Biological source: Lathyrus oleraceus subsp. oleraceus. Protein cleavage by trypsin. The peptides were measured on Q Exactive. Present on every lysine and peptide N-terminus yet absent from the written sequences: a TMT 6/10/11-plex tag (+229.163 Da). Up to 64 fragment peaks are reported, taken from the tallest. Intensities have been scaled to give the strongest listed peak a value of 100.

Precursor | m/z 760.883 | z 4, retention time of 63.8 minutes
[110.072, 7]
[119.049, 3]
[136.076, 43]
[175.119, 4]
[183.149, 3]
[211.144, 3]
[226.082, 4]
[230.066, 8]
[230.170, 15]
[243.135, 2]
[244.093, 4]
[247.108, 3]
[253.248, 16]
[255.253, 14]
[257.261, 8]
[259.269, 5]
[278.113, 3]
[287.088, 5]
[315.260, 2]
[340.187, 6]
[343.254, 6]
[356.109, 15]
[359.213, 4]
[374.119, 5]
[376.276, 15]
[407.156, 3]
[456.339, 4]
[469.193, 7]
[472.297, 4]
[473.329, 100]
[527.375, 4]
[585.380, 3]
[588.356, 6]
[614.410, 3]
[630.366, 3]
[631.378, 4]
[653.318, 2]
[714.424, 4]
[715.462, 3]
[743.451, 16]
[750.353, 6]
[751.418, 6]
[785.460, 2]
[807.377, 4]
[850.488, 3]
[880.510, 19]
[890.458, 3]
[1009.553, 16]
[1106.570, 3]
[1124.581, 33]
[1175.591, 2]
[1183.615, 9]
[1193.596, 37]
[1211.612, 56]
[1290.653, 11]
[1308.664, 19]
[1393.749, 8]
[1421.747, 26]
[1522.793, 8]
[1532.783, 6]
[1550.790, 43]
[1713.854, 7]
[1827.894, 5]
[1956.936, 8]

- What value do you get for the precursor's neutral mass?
  A neutral mass of 3039.503 Da follows from (m/z − 1.00728) × 4.

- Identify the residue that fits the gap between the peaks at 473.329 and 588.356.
  The gap amounts to 115.027; the matching residue is aspartate (D) at residue mass 115.027.

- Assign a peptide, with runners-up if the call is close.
  IIASEHEDSPLEYNEYAVYDPK
Est. probability: 0.99

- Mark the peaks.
  473.33 -> y2+ | 1211.61 -> b9+ | 1550.79 -> b12+ | 136.08 -> immonium Y | 1193.60 -> b9-H2O+ | 1124.58 -> b8+ | 1421.75 -> b11+ | 1308.66 -> b10+ | 880.51 -> b6+ | 1009.55 -> b7+ | 743.45 -> b5+ | 230.17 -> cleaved tag | 376.28 -> y1+ | 1290.65 -> b10-H2O+ | 1183.62 -> a9+ | 1393.75 -> a11+ | 1956.94 -> b15+ | 1522.79 -> a12+ | 1713.85 -> b13+ | 110.07 -> immonium H | 343.25 -> b1+ | 751.42 -> y4+ | 340.19 -> int. PLE | 588.36 -> y3+ | 1532.78 -> b12-H2O+ | 1827.89 -> b14+ | 244.09 -> int. NE | 456.34 -> b2+ | 527.38 -> b3+ | 226.08 -> int. NE-H2O | 183.15 -> int. PL-CO | 278.11 -> int. YN | 614.41 -> b4+ | 407.16 -> int. EYN | 211.14 -> int. PL | 1106.57 -> b8-H2O+ | 850.49 -> y5+ | 315.26 -> a1+ | 243.14 -> int. LE

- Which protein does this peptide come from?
  Poly [ADP-ribose] polymerase (KIW84_074439, A0A9D4VTX5, Pisum sativum), residues 769 to 790.